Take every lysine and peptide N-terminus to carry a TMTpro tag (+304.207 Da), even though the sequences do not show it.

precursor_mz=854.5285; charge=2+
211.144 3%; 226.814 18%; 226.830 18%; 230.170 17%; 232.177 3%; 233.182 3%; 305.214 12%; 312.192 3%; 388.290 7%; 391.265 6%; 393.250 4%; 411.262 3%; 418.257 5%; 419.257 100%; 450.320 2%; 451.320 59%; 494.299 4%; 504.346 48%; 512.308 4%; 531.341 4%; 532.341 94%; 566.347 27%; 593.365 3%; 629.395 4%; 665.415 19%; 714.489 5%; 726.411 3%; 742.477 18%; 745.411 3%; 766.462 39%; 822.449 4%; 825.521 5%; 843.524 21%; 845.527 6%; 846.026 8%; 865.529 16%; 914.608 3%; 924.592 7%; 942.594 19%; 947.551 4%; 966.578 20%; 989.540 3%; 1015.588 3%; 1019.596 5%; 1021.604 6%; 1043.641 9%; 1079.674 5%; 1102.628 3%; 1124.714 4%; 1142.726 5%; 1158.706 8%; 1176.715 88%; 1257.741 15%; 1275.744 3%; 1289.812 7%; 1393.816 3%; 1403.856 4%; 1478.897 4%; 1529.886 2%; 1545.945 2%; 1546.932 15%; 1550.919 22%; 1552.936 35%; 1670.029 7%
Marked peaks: 451.320 -> y1, 566.347 -> y2, 665.415 -> y3, 766.462 -> y4, 865.529 -> y5, 966.578 -> y6, 1176.715 -> y8, 419.257 -> b1, 532.341 -> b2, 629.395 -> b3, 742.477 -> b4, 843.524 -> b5, 942.594 -> b6, 1043.641 -> b7, 1257.741 -> b9, 1158.706 -> y8-H2O, 825.521 -> b5-H2O, 924.592 -> b6-H2O, 391.265 -> a1, 504.346 -> a2, 845.527 -> prec-H2O++, 211.144 -> int IP, 312.192 -> int PLT, 411.262 -> int PLTV, 512.308 -> int PLTVT, 305.214 -> whole tag, 846.026 -> prec-H2O++ isotope
Possible peptides:
  NIPLTVTVDK - almost certain
Modified residues: only the fixed ones | Precursor error: -0.2 ppm | Matched intensity: 73% | Bond coverage: 9 of 9 | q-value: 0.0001 | Observed mass: 1707.042 Da

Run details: The peptides come from proteins digested with trypsin. Instrument of acquisition: Orbitrap Fusion Lumos.